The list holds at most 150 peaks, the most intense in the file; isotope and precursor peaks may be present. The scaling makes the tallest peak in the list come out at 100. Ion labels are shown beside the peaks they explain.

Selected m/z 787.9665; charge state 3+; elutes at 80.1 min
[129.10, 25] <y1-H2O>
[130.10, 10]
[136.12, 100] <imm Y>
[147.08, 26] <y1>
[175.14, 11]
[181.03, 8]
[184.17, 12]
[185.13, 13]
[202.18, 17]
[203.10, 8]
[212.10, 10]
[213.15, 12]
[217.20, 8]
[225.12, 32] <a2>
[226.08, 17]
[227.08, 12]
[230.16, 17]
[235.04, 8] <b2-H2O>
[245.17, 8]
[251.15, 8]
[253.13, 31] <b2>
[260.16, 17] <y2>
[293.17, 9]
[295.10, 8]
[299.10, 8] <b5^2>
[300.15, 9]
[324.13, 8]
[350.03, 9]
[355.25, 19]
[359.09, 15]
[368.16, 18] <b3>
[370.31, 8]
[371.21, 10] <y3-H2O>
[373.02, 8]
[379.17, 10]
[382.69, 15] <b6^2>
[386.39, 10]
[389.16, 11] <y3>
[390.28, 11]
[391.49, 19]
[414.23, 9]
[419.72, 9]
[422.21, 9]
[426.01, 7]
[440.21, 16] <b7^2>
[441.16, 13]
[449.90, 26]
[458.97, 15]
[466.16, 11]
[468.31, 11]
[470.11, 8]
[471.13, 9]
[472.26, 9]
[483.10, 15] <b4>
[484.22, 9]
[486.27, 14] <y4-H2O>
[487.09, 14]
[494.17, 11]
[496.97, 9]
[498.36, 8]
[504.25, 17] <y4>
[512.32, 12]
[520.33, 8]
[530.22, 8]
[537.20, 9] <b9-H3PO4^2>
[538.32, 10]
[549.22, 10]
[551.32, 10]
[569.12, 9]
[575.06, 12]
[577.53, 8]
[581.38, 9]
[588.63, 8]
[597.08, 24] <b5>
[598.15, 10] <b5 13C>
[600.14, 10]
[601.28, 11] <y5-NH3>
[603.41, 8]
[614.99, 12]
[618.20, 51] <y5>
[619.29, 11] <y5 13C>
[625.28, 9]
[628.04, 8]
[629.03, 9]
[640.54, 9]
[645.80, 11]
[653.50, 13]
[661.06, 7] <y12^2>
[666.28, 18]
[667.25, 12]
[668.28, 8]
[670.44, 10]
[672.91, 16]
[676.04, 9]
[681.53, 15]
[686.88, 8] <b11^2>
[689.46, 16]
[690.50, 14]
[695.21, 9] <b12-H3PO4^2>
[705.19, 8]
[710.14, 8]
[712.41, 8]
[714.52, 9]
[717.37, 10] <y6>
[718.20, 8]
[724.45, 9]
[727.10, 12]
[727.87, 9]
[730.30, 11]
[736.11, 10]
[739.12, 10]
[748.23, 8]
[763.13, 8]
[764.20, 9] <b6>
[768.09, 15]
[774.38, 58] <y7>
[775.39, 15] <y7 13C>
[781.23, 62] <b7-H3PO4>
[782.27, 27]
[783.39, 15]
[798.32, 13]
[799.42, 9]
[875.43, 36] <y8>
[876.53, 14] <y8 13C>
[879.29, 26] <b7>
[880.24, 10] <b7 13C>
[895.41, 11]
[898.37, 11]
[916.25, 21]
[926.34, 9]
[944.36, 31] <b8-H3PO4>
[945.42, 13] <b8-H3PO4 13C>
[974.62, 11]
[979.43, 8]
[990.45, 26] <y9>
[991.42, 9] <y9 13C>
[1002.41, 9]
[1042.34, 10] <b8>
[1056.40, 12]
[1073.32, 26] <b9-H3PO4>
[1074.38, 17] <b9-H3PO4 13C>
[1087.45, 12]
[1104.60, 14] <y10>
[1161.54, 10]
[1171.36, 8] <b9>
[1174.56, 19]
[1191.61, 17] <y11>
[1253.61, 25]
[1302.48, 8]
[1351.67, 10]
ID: DHDDNS(+79.97)DYESNDTGVNDELK (confidence 98%)
Chemical formula: C90H133N26O47P; Calculated mass: 2360.8554 Da; Precursor error: +9.4 ppm; Intensity explained: 44%; Protein's organism: Saccharomyces cerevisiae

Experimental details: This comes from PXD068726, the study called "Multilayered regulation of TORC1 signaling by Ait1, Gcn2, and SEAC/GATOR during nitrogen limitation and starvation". Material from Saccharomyces cerevisiae was analysed. Enzymatic digestion was performed using trypsin. Which instrument? Orbitrap Fusion Lumos. MS2 resolution: low (0.5 m/z tolerance).